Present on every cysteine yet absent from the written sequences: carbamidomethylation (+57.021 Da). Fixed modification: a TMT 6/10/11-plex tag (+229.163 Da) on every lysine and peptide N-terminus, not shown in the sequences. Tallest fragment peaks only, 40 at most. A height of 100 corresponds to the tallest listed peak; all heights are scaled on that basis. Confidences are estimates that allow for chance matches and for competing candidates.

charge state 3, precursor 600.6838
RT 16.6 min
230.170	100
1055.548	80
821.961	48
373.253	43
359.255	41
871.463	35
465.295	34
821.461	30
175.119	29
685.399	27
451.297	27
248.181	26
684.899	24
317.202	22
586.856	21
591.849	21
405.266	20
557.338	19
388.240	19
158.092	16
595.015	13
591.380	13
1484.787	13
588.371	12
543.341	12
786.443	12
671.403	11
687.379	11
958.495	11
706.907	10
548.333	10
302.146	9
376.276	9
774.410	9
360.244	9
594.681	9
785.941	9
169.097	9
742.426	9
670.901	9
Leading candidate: SAKPSPSSPALGSR [99%]
Modified residues: only the fixed ones
Error: -0.6 ppm
Explained intensity: 65%
Bond coverage: 9 of 13
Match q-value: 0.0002
Stretches of unproven order: S8-A10, L11-S13
Identified fragments:
y1-NH3+: 158.09
internal PA: 169.10
y1+: 175.12
whole tag: 230.17
y3-NH3+: 302.15
b1+: 317.20
a2+: 360.24
b3++: 373.25
b2+: 388.24
b5++: 465.30
b7-H2O++: 548.33
b7++: 557.34
b8-H2O++: 591.85
precursor-H2O+++: 594.68
precursor-NH3+++: 595.02
b10++: 684.90
b10++ iso1: 685.40
y7+: 687.38
y12++: 706.91
y13++: 742.43
y8+: 774.41
y9+: 871.46
y10+: 958.50
y11+: 1055.55

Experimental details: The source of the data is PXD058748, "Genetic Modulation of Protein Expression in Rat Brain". This sample is of Rattus norvegicus origin. Proteins were digested with trypsin. Data were collected with HCD fragmentation on Orbitrap Fusion.